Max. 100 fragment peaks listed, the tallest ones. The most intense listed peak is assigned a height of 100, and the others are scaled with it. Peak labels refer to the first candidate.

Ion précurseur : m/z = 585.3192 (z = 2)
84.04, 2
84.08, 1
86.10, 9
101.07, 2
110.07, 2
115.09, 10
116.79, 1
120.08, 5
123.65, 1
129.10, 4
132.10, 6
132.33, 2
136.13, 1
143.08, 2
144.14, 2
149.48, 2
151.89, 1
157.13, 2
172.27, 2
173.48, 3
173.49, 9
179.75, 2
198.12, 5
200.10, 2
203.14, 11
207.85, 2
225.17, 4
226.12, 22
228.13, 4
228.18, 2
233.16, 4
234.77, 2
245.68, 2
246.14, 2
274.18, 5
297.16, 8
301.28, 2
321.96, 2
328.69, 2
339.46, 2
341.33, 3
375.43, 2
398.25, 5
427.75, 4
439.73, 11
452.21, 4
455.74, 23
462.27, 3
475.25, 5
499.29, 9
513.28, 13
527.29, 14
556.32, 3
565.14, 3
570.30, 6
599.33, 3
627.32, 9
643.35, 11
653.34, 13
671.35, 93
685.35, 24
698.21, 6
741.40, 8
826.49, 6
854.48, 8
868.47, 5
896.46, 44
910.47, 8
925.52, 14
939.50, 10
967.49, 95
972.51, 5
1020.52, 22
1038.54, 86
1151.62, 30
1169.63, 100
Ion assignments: 132.10 (y1 +L); 203.14 (y2 +A); 274.18 (y3 +A); 499.29 (y5 +PQ); 398.25 (b3 +RLQ); 513.28 (b4 +D); 570.30 (b5 +G); 671.35 (b6 +T); 896.46 (b8 +PQ); 967.49 (b9 +A); 1038.54 (b10 +A); 653.34 (b6-H2O); 439.73 (b8-H2O++); 475.25 (b9-H2O++); 1020.52 (b10-H2O); 643.35 (a6); 868.47 (a8); 939.50 (a9); 1169.63 (precursor); 115.09 (int. AA-CO); 143.08 (int. AA); 198.12 (int. PQ-CO); 200.10 (int. QA); 226.12 (int. PQ); 297.16 (int. PQA); 84.04 (immonium Q-NH3); 86.10 (immonium L/I); 101.07 (immonium Q)
Interpretation: RLQDGTPQAAL, probability 0.99
Elemental formula: C49H84N16O17
Theoretical neutral mass: 1168.6200 Da
Backbone bonds with an ion: 7 of 10
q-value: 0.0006
Protein match: Smoothelin (SMTN, P53814)
Position in protein: 346-356
Measured neutral mass: 1168.624 Da

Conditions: In terms of species, the sample is from Homo sapiens. Experimental condition: run type: fraction series; strain: SK-N-MC expressing HLA-A*02:01; material: cells; health: Ewing sarcoma; treatment: untreated; extract: HLA class I peptides (bb7.2 immunoprecipitation); fraction: 4. No protease was added before measurement. Instrument used: Orbitrap Fusion.